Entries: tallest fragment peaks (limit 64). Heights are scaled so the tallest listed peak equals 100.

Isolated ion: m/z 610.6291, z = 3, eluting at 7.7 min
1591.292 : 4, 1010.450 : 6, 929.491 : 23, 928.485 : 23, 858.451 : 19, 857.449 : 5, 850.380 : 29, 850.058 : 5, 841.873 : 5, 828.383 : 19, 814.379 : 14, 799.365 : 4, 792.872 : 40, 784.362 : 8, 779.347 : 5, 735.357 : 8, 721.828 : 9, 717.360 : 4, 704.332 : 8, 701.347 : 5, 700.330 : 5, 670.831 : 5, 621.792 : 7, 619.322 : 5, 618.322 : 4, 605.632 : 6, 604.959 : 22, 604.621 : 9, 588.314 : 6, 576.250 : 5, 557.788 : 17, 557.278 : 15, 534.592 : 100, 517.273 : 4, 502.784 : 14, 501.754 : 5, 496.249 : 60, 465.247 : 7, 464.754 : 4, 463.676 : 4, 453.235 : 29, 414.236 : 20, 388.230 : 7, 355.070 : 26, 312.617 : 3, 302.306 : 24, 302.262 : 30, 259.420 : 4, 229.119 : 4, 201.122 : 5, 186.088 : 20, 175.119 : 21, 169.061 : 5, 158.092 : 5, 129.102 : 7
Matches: {"LDDEARQREEAEAAAR": "near certain"}
Modified residues: none | Chemical formula: C72H120N26O30 | Calculated mass: 1828.8664 Da | Precursor error: -0.5 ppm | Share of listed intensity explained: 52% | Cleavages seen: 10 of 15 | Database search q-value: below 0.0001 | Protein match: Neurofilament heavy polypeptide (NEFH, P12036) | Position in protein: 185-200 | Taxon: Homo sapiens | Precursor neutral mass: 1828.865 Da | Residues the ladder does not order: L1-D2, E4-R6, R8-E9
Peak assignments:
158.092,y1-NH3
175.119,y1
201.122,a2
229.119,b2
388.230,y4
496.249,y13^3+
501.754,y9^2+
517.273,y5
534.592,y14^3+
557.278,b9^2+
588.314,y6
604.621,p-H2O^3+
604.959,p-NH3^3+
621.792,b10^2+
670.831,y12-NH3^2+
700.330,b6
717.360,y7
721.828,b12^2+
735.357,y13-NH3^2+
784.362,b14-NH3^2+
792.872,b14^2+
828.383,b7
850.380,y15-NH3^2+

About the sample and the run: In terms of species, the sample is from Homo sapiens. Recorded for this sample: material: sural nerve. Digested with trypsin. MS/MS on Q Exactive HF, fragmentation by HCD.